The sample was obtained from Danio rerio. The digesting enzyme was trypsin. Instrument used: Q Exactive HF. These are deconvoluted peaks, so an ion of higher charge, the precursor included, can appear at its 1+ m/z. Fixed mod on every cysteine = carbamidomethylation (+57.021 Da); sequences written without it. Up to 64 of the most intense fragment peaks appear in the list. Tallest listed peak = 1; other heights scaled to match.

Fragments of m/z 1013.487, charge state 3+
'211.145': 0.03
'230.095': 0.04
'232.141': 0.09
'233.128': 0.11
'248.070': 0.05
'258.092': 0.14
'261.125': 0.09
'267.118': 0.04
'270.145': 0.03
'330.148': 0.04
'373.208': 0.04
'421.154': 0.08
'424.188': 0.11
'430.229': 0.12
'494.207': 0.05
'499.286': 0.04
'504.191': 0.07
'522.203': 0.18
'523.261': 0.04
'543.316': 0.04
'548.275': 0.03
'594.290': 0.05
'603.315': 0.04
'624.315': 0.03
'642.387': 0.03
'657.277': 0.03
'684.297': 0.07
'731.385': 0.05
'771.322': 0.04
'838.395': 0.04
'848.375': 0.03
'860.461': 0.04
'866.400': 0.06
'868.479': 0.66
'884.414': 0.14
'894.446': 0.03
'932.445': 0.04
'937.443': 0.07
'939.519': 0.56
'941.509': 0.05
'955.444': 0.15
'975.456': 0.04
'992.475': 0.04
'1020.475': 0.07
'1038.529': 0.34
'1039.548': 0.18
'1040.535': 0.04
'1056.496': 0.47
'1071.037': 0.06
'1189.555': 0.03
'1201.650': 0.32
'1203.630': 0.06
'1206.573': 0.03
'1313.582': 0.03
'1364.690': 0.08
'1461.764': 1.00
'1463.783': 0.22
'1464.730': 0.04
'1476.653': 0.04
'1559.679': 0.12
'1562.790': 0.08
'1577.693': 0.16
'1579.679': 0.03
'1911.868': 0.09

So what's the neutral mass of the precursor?
(m/z − 1.00728) × 3 = 3037.439 Da.

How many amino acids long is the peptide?
27 residues.

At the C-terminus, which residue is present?
Residue: lysine (K).

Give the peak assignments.
230.095 → int PC-28
233.128 → int PY-28
258.092 → int PC
261.125 → int PY
270.145 → int ATP
373.208 → y3
421.154 → int PCY
424.188 → int PYY
430.229 → y4
522.203 → int TPCY
543.316 → y5
594.290 → int PYYVA
642.387 → y6
684.297 → b6
731.385 → y13^2+
771.322 → b7
866.400 → b8-18
868.479 → y8
884.414 → b8
937.443 → b9-18
939.519 → y9
955.444 → b9
1056.496 → b10
1201.650 → y11
1313.582 → b12
1461.764 → y13
1476.653 → b13
1559.679 → b14-18
1577.693 → b14

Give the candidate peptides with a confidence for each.
ETTTHNSLATPCYTPYYVAPEVLGPEK, 0.99

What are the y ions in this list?
y3, y4, y5, y6, y8, y9, y11 and y13.

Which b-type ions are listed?
b6, b7, b8, b9, b10, b12, b13 and b14.